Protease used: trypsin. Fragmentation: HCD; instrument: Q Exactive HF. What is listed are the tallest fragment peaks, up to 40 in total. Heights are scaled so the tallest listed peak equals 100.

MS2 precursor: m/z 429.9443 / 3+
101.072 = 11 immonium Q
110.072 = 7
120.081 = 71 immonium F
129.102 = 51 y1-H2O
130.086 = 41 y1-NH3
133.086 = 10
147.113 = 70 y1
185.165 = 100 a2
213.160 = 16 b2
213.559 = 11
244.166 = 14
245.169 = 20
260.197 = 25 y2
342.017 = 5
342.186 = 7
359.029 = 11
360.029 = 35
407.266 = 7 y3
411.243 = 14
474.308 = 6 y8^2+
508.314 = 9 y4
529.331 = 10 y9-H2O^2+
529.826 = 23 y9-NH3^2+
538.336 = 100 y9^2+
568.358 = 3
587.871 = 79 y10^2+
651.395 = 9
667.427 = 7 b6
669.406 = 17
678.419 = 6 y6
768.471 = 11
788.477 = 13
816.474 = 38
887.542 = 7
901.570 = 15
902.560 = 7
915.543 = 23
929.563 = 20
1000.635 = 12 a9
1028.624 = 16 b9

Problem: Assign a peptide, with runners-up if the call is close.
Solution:
1. LVQRLGLTFLK [0.99]

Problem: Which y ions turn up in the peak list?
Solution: y1, y2, y3, y4, y6, y8, y9 and y10.

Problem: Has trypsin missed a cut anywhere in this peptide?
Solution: Yes: after R4 (1 in all).